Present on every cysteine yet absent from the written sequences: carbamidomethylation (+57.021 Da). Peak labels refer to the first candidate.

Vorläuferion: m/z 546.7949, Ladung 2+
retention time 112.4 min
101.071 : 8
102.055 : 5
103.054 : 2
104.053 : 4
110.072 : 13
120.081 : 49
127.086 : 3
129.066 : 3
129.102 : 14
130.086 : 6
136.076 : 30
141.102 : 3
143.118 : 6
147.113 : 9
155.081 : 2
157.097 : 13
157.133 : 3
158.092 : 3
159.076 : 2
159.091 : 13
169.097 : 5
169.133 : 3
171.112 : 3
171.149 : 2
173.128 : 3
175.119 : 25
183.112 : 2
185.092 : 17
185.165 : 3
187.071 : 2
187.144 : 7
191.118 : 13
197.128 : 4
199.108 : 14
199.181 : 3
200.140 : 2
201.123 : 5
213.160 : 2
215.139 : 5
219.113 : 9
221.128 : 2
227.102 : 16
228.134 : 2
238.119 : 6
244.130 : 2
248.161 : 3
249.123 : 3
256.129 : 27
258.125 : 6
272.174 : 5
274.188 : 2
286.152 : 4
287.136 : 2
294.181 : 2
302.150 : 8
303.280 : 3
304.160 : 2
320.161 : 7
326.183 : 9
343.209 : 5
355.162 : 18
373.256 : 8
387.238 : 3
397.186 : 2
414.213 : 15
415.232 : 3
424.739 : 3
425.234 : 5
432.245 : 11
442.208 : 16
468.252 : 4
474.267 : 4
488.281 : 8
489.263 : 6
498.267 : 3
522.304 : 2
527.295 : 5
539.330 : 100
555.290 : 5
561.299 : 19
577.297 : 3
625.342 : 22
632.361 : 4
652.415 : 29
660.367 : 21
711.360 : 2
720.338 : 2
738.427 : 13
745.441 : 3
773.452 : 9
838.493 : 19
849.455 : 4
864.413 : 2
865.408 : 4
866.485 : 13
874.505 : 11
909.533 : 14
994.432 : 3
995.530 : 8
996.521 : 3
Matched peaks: 101.071 [Q immonium] | 102.055 [E immonium] | 110.072 [H immonium] | 158.092 [y1-NH3] | 175.119 [y1] | 199.108 [a2] | 227.102 [b2] | 274.188 [y2] | 355.162 [b3] | 373.256 [y3] | 424.739 [y7-H2O^2] | 425.234 [y7-NH3^2] | 488.281 [y4] | 489.263 [y8-H2O^2] | 498.267 [y8^2] | 625.342 [y5] | 720.338 [b6] | 738.427 [y6] | 849.455 [y7-NH3] | 866.485 [y7] | 995.530 [y8]
Putative peptide: PEQIHDVVR - high
PTMs: none
Calculated monoisotopic mass: 1091.5724 Da
Precursor error: +2.6 ppm
Share of listed intensity explained: 23%
Protein match: Neutral cholesterol ester hydrolase 1 (NCEH1, Q6PIU2)
Protein's organism: Homo sapiens
Precursor neutral mass: 1091.575 Da
Peptide ends: one end was not made by the enzyme

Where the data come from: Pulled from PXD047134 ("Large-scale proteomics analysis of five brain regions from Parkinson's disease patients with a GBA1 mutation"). Organism of origin: Homo sapiens. The sample: material: brain tissue; clinical group: idiopathic Parkinson's disease. The protease here was trypsin. Instrument used: Q Exactive HF. Fragmentation used: HCD.